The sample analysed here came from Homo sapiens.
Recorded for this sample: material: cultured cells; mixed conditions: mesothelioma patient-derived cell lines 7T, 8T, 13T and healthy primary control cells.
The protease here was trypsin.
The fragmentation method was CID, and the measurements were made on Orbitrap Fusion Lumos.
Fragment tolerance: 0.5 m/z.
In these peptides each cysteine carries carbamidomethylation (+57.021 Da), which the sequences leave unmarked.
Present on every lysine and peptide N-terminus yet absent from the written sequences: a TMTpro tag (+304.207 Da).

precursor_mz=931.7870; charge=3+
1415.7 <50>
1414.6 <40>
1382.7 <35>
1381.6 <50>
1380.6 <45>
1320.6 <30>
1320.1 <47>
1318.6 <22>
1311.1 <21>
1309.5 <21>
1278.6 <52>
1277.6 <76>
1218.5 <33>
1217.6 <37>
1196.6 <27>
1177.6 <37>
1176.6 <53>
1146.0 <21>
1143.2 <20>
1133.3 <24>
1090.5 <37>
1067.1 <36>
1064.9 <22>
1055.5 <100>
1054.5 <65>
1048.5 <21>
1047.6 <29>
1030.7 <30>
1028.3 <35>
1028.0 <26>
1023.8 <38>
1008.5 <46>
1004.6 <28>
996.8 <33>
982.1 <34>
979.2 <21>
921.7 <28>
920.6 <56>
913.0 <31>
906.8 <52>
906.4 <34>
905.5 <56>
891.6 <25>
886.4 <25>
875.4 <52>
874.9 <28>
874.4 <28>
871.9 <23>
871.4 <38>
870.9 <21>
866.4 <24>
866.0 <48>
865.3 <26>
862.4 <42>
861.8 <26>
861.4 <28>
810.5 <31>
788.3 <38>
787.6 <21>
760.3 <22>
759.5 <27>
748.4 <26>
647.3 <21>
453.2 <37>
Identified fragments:
- 759.5: b10^2+
- 861.4: y13-H2O^2+
- 865.3: b12-H2O^2+
- 870.9: y13^2+
- 874.9: b12^2+
- 1028.3: y16^2+
- 1054.5: b7
- 1217.6: b8
- 1218.5: b8 iso1
- 1380.6: b9
Peptide call: VAYTEADYYHTELWMEQALR (90%)
Mass error: -1.7 ppm
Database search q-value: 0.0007
Precursor neutral mass: 2792.339 Da